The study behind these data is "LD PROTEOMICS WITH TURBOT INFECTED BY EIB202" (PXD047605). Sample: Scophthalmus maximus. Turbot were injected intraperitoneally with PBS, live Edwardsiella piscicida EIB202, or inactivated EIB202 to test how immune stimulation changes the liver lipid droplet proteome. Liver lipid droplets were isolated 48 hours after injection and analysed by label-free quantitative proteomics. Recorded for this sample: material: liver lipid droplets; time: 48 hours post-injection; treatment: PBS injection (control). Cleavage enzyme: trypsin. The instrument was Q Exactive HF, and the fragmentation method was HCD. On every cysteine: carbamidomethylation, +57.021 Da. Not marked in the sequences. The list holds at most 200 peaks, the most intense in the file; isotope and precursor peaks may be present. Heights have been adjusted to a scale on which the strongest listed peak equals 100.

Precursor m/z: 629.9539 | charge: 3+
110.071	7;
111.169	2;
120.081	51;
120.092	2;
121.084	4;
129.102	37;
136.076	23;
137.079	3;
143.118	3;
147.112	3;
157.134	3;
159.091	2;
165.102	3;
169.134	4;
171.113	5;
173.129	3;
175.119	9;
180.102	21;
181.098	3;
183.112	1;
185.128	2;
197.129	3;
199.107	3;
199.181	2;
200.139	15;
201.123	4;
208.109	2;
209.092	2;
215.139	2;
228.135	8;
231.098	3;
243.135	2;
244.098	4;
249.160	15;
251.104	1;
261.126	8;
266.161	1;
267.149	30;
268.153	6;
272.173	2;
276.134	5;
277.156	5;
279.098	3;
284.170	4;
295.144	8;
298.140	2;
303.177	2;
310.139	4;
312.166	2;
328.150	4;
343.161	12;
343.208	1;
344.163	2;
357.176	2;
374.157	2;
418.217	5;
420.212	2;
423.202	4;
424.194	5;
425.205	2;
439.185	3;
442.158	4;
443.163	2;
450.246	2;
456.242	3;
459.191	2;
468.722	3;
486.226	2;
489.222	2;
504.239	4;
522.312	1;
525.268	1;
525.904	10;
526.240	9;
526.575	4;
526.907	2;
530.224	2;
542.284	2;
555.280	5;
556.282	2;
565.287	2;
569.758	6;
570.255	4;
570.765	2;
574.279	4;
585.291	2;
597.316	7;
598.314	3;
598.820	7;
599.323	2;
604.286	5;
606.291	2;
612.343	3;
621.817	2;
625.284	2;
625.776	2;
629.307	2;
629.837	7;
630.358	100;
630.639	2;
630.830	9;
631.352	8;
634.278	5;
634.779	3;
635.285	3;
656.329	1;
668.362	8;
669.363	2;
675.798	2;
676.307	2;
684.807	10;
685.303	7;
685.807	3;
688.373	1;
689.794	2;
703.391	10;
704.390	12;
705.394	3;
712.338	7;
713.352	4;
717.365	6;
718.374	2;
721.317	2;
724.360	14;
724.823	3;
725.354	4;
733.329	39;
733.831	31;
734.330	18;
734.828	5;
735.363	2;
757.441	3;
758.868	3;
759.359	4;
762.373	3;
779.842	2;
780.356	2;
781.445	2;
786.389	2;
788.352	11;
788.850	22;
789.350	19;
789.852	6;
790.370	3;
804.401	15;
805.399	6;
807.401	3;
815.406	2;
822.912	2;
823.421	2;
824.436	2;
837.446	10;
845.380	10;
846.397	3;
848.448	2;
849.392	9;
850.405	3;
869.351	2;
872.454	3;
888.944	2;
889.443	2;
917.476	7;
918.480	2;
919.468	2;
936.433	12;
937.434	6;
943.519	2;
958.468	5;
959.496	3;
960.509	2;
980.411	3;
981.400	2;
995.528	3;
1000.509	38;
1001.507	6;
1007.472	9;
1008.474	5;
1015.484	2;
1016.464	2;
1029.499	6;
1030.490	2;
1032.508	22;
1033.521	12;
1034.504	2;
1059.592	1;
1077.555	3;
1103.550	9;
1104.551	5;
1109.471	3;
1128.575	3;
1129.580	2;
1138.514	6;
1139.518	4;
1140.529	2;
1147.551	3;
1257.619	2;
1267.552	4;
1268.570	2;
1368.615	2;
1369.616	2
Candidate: FFQPTEMASHDFFQR [confident, 99%]
Modified residues: none
Calculated mass: 1886.8410 Da
Mass error: -0.6 ppm
Backbone bonds with an ion: 13 of 14
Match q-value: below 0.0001
Precursor neutral mass: 1886.840 Da
Residues the ladder does not order: none
Interpreted peaks:
imm. H 110.071
imm. F 120.081
imm. F+i 121.084
y_1 175.119
a_2 267.149
a_2+i 268.153
b_2 295.144
y_2 303.177
internal PTE-18 310.139
internal PTE 328.150
b_3 423.202
y_6^2 425.205
y_3 450.246
internal PTEM 459.191
y_7^2 468.722
y_12^3 489.222
y_8^2 504.239
internal PTEMA 530.224
y_9^2 569.758
y_9^2+i 570.255
y_4 597.316
y_4+i 598.314
b_5-17 604.286
y_10-18^2 625.284
y_10-17^2 625.776
y_10^2 634.278
y_10^2+i 634.779
y_10^2+2i 635.285
y_11-18^2 675.798
y_11^2 684.807
y_11^2+i 685.303
y_11^2+2i 685.807
y_5 712.338
y_12-17^2 724.823
y_12^2 733.329
y_12^2+i 733.831
y_12^2+2i 734.330
y_12^2+3i 734.828
y_13-18^2 788.352
y_13-17^2 788.850
y_13-17^2+i 789.350
y_13-17^2+2i 789.852
y_6 849.392
y_7 936.433
y_7+i 937.434
y_8 1007.472
y_8+i 1008.474
y_9 1138.514
y_9+i 1139.518
y_9+2i 1140.529
y_10 1267.552
y_11 1368.615
y_11+i 1369.616
Another precursor seems to contribute: IM[Oxidation]YLSDSFLR, charge 2, m/z 630.82; its peaks: b_2 261.126, b_3 424.194, y_6 724.360, y_7 837.446, y_8 1000.509, y_9 1147.551